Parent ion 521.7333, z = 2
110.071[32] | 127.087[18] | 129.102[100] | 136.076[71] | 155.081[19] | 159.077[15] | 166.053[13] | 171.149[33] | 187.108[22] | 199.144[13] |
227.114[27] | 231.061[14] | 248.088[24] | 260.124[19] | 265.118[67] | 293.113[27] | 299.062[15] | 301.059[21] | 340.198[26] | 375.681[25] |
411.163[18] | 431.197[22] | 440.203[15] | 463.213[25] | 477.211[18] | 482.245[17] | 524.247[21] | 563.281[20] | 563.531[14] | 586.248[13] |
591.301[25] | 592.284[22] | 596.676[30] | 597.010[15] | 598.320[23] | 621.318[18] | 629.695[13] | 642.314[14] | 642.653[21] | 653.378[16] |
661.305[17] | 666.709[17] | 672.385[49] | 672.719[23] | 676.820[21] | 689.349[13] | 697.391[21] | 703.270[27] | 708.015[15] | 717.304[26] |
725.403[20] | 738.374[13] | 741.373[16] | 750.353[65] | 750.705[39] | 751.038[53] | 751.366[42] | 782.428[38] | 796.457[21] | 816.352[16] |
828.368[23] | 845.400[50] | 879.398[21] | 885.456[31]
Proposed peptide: YEGTHDIHA
Confidence: confident, 99%
Mods: none
Chemical formula: C45H63N13O16
Calculated monoisotopic mass: 1041.4516 Da
Share of listed intensity explained: 30%
Bond coverage: 6 of 8
Protein's organism: Homo sapiens
Stretches of unproven order: G3-T4, H5-D6
What each peak is:
  110.07 imm. H
  136.08 imm. Y
  227.11 y(2)
  265.12 a(2)
  293.11 b(2)
  340.20 y(3)
  375.68 y(7)++
  411.16 int GTHD
  431.20 y(8)-H2O++
  440.20 y(8)++
  477.21 b(8)++
  592.28 y(5)
  703.27 b(6)
  750.35 y(7)
  816.35 b(7)
  879.40 y(8)

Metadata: This sample is of Homo sapiens origin. Sample conditions: extract: HLA-I bound peptides (immunoprecipitation). Protease: none. The mass spectrometer used was Orbitrap Fusion Lumos, with HCD as the fragmentation method.